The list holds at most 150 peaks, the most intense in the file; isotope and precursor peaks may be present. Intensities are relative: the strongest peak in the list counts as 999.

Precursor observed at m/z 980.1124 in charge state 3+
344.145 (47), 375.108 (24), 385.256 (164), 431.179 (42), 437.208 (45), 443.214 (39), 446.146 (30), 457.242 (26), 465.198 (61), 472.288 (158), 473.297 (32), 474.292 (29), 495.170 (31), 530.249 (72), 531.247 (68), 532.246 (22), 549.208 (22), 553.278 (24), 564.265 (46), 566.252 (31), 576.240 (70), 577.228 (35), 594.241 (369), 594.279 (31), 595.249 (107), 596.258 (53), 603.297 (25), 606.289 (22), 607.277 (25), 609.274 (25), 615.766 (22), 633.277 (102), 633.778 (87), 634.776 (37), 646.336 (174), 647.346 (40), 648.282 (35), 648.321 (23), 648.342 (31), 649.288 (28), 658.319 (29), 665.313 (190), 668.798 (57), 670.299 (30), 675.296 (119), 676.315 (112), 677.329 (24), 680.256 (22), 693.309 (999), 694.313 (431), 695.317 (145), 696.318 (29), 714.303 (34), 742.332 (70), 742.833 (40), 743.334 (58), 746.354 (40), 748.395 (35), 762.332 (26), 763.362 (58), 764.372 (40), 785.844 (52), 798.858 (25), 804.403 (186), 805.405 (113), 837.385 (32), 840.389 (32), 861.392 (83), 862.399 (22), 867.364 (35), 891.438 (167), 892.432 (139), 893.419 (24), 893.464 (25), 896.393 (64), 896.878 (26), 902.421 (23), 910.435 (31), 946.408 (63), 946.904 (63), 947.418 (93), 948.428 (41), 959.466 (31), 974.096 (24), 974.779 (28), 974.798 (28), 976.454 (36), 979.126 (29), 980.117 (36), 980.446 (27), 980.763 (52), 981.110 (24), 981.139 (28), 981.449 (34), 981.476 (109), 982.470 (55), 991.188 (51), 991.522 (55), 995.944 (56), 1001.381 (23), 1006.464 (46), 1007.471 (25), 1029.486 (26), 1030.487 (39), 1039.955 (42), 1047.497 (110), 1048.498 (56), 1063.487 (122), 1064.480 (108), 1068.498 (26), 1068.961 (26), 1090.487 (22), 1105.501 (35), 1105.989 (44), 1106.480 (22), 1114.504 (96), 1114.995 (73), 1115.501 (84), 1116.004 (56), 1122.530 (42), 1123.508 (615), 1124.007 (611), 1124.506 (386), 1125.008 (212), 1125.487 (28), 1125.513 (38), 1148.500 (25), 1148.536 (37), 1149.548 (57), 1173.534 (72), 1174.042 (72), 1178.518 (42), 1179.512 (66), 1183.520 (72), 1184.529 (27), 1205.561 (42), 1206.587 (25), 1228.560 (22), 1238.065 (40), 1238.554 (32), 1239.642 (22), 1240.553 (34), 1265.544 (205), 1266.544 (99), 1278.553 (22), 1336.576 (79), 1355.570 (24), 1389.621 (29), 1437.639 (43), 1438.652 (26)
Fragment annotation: 693.309 = b6; 1123.508 = y22²⁺; 1124.007 = y22²⁺ iso1; 694.313 = b6 iso1; 1124.506 = y22²⁺ iso2; 594.241 = b5; 1125.008 = y22²⁺ iso3; 1265.544 = y12; 665.313 = a6; 804.403 = y7; 646.336 = y5; 891.438 = y8; 385.256 = y3; 472.288 = y4; 695.317 = b6 iso2; 1063.487 = y10; 675.296 = b6-H2O; 805.405 = y7 iso1; 1047.497 = b10; 595.249 = b5 iso1; 633.277 = y12²⁺; 1266.544 = y12 iso1; 1114.504 = y22-H2O²⁺; 633.778 = y12²⁺ iso1; 861.392 = b8; 1336.576 = y13; 742.332 = y14²⁺; 576.240 = b5-H2O; 946.408 = y18²⁺; 946.904 = y18²⁺ iso1; 465.198 = b4; 743.334 = y14²⁺ iso2; 668.798 = y13²⁺; 1048.498 = b10 iso1; 995.944 = y19²⁺; 596.258 = b5 iso2; 785.844 = y15²⁺; 344.145 = internal DVE; 1006.464 = y9; 1437.639 = b14-H2O; 1205.561 = b12; 431.179 = internal SDVE; 1178.518 = y11; 742.833 = y14²⁺ iso1; 443.214 = internal DVEV; 1148.536 = b11; 867.364 = y16²⁺; 696.318 = b6 iso3; 1029.486 = b10-H2O; 1438.652 = b14-H2O iso1; 1007.471 = y9 iso1; 974.096 = prec-H2O³⁺; 862.399 = b8 iso1; 1228.560 = y24-H2O²⁺
Candidate: YSDVEVPASVTGYSFASDGDSGTC(pam)SPLR
Match confidence: very high
Modified residues: propionamide on C24
Elemental formula: C125H188N32O48S
Matched intensity: 66%
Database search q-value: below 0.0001
Protein: Alpha-adducin (ADD1, P35611)
Organism: Homo sapiens
Observed mass: 2937.315 Da
Residues whose order the peaks leave open: Y1-V4, P7-A8, G22-T23, P26-R28

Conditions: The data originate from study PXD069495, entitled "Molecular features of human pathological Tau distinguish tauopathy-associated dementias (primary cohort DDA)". Sample: Homo sapiens. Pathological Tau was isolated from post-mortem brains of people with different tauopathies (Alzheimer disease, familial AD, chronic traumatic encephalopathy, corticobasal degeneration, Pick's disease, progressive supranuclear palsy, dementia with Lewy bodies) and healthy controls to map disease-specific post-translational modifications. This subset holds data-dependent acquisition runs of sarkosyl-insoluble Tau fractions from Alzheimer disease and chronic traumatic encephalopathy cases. Recorded for this sample: material: cerebral cortex; clinical group: chronic traumatic encephalopathy; extract: sarkosyl-insoluble fraction. Proteolytic enzyme: trypsin. Instrument | timsTOF Pro.